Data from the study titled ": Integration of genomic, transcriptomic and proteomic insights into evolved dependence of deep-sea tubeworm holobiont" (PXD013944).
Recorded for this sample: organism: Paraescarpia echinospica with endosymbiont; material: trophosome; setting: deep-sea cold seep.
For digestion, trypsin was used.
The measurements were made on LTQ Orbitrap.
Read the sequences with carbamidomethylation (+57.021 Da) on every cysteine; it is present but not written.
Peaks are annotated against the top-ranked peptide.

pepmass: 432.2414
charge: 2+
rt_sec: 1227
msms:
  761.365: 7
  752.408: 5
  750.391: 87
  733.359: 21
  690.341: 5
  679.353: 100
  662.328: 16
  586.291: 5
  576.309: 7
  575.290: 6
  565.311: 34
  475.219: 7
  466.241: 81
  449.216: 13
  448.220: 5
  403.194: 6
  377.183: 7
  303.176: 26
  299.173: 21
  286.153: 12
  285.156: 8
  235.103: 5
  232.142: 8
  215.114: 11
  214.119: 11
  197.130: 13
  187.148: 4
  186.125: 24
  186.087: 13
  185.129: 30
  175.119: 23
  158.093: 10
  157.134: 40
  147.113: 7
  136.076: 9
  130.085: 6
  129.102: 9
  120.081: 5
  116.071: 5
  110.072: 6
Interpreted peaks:
175.119  y1
232.142  y2
303.176  y3
466.241  y4
565.311  y5
679.353  y6
750.391  y7
185.129  b2
299.173  b3
158.093  y1-NH3
215.114  y2-NH3
286.153  y3-NH3
449.216  y4-NH3
662.328  y6-NH3
733.359  y7-NH3
157.134  a2
186.087  internal AN
186.125  internal NV-CO
214.119  internal NV
285.156  internal ANV
377.183  internal NVY
448.220  internal ANVY
136.076  immonium Y
Ranking:
1. IANVYAGR	firm
Modifications: none
Formula: C38H62N12O11
Cleavages seen: 7 of 7
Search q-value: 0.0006
Measured neutral mass: 862.468 Da
Order taken from the database: none